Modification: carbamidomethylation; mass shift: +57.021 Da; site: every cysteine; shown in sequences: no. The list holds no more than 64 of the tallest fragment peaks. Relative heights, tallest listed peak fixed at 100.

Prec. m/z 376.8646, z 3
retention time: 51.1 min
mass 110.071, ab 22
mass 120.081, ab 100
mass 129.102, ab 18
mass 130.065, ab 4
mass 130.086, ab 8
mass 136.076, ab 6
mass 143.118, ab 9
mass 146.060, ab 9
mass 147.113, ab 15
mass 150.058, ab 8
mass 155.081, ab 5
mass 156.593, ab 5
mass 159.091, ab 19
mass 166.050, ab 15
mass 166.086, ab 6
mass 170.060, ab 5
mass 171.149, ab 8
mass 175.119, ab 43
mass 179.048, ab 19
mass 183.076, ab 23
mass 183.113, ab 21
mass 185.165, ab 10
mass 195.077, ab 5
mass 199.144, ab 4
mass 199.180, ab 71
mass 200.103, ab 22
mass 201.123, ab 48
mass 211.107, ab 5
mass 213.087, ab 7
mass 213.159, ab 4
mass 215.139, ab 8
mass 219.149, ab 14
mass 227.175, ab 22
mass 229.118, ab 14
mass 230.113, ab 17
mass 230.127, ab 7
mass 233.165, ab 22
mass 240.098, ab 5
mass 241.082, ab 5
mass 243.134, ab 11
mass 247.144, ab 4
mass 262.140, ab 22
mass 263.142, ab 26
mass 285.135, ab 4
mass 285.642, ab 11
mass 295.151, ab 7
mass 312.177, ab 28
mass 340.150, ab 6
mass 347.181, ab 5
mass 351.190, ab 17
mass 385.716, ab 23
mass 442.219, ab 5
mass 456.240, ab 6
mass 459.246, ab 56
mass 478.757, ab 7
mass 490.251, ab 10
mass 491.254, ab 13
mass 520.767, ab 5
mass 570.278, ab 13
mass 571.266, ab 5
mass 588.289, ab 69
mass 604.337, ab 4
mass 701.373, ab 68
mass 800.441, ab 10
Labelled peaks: 175.119 [y_1], 312.177 [y_2], 156.593 [y_2++], 459.246 [y_3], 230.127 [y_3++], 588.289 [y_4], 701.373 [y_5], 351.190 [y_5++], 800.441 [y_6], 200.103 [b_2], 295.151 [y_2-NH3], 442.219 [y_3-NH3], 570.278 [y_4-H2O], 571.266 [y_4-NH3], 285.642 [y_4-H2O++], 456.240 [y_7-H2O++], 520.767 [y_8-NH3++], 183.076 [b_2-NH3], 185.165 [int(VL-CO)], 201.123 [int(EV-CO)], 211.107 [int(EV-H2O)], 213.159 [int(VL)], 215.139 [int(LE-CO)], 229.118 [int(EV)], 243.134 [int(LE)], 285.135 [int(FH)], 110.071 [immonium H], 120.081 [immonium F]
Sequence: AQEVLEFHR
Estimated confidence: confident
Modifications: none | Elemental formula: C50H77N15O15 | Theoretical neutral mass: 1127.5724 Da | Mass error: -0.3 ppm | Share of listed intensity explained: 57% | Backbone bonds with an ion: 7 of 8 | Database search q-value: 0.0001 | Protein match: Retinol-binding protein 3 (RBP3, P12661) | Location: 624-632 | Taxon: Bos taurus | Measured neutral mass: 1127.572 Da | Residues the ladder does not order: A1-Q2

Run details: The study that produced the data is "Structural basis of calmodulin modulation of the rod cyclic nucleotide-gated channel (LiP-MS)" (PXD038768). Species of origin: Bos taurus. The sample: material: rod outer segment membranes. The peptides result from digestion with trypsin. Fragment spectra were generated by HCD and measured on Orbitrap Exploris 480.